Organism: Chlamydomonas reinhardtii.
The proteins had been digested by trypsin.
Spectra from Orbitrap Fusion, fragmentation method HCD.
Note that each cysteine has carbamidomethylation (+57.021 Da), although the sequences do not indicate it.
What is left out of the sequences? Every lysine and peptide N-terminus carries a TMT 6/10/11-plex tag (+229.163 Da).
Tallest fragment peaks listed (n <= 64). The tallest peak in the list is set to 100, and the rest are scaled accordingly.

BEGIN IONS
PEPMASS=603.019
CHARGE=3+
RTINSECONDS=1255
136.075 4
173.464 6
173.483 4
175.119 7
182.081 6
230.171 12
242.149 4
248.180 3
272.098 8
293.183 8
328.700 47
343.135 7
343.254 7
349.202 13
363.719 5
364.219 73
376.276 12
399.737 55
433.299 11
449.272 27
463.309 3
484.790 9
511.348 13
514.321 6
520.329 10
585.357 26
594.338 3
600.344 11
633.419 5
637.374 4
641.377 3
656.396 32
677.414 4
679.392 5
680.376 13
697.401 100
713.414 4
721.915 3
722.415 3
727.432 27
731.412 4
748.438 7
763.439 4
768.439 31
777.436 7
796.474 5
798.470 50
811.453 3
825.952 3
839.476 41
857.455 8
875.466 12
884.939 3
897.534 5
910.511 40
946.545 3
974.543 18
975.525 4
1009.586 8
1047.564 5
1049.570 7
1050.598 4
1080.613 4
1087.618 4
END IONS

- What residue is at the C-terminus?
  Arginine, R.

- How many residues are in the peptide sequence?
  It has 19 residues.

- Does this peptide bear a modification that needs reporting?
  Nope.

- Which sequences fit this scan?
  AAAAAAAAVAAAPPAGTVR
Probability: 99%
Other candidates: none in contention

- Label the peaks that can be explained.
  175.119 = y1+, 230.171 = tag ion, 242.149 = AAV internal, 349.202 = y7++, 514.321 = b4+, 585.357 = b5+, 600.344 = y6+, 656.396 = b6+, 679.392 = y7-H2O+, 680.376 = y7-NH3+, 697.401 = y7+, 727.432 = b7+, 768.439 = y8+, 798.470 = b8+, 839.476 = y9+, 897.534 = b9+, 910.511 = y10+, 1009.586 = y11+, 1080.613 = y12+

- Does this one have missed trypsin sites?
  No, none.